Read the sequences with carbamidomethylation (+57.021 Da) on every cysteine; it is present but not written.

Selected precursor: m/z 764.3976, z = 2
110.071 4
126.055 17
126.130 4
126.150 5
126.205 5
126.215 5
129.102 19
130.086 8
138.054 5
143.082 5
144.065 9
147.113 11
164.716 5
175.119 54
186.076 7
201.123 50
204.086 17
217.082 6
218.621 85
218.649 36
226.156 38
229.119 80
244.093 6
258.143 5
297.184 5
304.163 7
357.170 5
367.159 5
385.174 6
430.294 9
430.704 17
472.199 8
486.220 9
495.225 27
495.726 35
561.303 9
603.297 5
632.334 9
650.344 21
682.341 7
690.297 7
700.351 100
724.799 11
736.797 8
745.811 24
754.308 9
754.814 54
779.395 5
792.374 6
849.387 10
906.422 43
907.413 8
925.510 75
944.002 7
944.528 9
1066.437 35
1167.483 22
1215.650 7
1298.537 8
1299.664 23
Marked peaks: 129.10: y1-H2O; 130.09: y1-NH3; 147.11: y1; 201.12: a2; 229.12: b2; 258.14: y2-H2O; 385.17: b4-H2O; 472.20: b5-H2O; 603.30: b6; 650.34: y12++; 682.34: b7-H2O; 700.35: b7
First choice: VESSSLPKPPTEEK (0.90)
Modifications: none
Calculated mass: 1526.7828 Da
Backbone bonds with an ion: 4 of 13
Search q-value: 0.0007
Source protein: Lon protease homolog, mitochondrial (Lon, Q7KUT2)
Position in protein: 276-289
Measured neutral mass: 1526.781 Da
Residues whose order the peaks leave open: V1-E2, S3-L6, K8-E13

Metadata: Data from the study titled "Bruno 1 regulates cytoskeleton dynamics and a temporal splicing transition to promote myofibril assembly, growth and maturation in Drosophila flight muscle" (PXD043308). Species of origin: Drosophila melanogaster. The study examines how the CELF family RNA-binding protein Bruno 1 (Bru1) controls myofibril assembly, growth and maturation and a developmental splicing transition in Drosophila indirect flight muscle. Whole-proteome label-free mass spectrometry compared control (w1118) and bru1 mutant (bru1M2) flight muscle at 72 h after puparium formation and in 1-day adults, with 4 biological replicates per genotype, alongside mRNA-Seq. Conditions of this sample: material: flight muscle. Digestion of the proteins employed trypsin. The measurements used Q Exactive HF as the mass spectrometer and HCD for fragmentation.